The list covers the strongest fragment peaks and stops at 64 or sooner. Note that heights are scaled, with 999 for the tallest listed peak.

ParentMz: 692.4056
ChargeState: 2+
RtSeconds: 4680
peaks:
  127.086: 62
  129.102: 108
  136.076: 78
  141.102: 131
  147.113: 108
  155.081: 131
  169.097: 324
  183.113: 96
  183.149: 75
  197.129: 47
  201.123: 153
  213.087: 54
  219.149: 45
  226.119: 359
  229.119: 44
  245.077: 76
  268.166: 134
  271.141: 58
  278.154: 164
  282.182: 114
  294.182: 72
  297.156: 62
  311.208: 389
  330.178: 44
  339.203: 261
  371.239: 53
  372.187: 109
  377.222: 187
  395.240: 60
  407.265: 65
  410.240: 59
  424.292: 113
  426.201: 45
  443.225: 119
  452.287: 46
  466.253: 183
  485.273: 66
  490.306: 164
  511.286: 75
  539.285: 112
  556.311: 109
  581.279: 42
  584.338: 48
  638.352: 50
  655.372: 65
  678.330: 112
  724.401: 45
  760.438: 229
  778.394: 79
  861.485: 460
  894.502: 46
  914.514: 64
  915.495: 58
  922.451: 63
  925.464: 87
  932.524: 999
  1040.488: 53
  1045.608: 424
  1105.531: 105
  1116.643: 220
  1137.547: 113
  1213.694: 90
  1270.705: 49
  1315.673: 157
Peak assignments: 147.113 = y(1) +K; 278.154 = y(2) +M; 377.222 = y(3) +V; 490.306 = y(4) +I; 760.438 = y(7) +GNV; 861.485 = y(8) +T; 932.524 = y(9) +A; 1045.608 = y(10) +I; 1116.643 = y(11) +A; 1213.694 = y(12) +P; 268.166 = b(3) +IGP; 339.203 = b(4) +A; 452.287 = b(5) +I; 894.502 = b(10); 129.102 = y(1)-H2O; 914.514 = y(9)-H2O; 915.495 = y(9)-NH3; 311.208 = a(4); 424.292 = a(5); 127.086 = GP-CO internal; 141.102 = PA-CO internal; 155.081 = GP internal; 169.097 = PA internal; 226.119 = GPA internal; 271.141 = GNV internal; 282.182 = PAI internal; 372.187 = TGNV internal; 511.286 = PAIATG internal
Best hit: IGPAIATGNVIVMK (near certain)
Modified residues: none
Molecular formula: C62H110N16O17S
Calculated monoisotopic mass: 1382.7956 Da
Explained intensity: 67%
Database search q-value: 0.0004
Neutral mass: 1382.797 Da

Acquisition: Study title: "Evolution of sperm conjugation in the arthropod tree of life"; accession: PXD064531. Conditions of this sample: organism: Cuerna striata; material: spermatostyles (pooled from several males); extract: SDS-PAGE gel slice, in-gel tryptic digest; fraction: gel slice 3. Enzyme used for proteolysis: trypsin. Acquisition instrument: Orbitrap Fusion Lumos.